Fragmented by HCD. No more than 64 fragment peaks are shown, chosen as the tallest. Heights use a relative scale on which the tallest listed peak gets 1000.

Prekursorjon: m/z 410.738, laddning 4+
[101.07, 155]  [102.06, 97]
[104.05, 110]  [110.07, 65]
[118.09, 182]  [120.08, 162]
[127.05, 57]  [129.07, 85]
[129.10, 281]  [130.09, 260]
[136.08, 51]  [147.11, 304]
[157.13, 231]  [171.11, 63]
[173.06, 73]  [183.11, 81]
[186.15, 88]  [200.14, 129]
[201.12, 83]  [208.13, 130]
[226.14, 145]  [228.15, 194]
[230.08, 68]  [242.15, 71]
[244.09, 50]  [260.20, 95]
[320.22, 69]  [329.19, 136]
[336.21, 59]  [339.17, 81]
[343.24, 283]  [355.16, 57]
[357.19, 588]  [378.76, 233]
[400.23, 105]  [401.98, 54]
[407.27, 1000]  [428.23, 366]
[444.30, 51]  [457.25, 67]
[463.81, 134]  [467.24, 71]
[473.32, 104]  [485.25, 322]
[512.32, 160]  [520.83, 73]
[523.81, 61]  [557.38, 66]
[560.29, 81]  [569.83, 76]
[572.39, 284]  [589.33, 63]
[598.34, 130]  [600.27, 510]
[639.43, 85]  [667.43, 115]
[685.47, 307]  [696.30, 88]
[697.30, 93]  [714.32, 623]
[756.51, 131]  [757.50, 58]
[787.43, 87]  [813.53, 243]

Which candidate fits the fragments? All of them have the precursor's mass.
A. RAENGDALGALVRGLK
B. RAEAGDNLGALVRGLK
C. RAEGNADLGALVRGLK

B
Matched b and y ions by option: 14 for A, 18 for B and 14 for C.

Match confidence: 99%
Peak assignments:
y(1): 147.11
y(2): 260.20
y(4): 473.32
y(5): 572.39
y(6): 685.47
y(6)²⁺: 343.24
y(7): 756.51
y(7)²⁺: 378.76
y(8): 813.53
y(8)²⁺: 407.27
y(9)²⁺: 463.81
y(10)²⁺: 520.83
b(2): 228.15
b(3): 357.19
b(4): 428.23
b(5): 485.25
b(6): 600.27
b(7): 714.32
y(1)-H2O: 129.10
y(1)-NH3: 130.09
y(10)-NH3²⁺: 512.32
y(11)-NH3²⁺: 569.83
y(12)-NH3²⁺: 598.34
b(5)-H2O: 467.24
b(7)-H2O: 696.30
a(3): 329.19
a(4): 400.23
a(5): 457.25
internal AG-CO: 101.07
internal AG: 129.07
internal LG: 171.11
internal GD: 173.06
internal DN: 230.08
internal LGA: 242.15
internal AGD: 244.09
immonium E: 102.06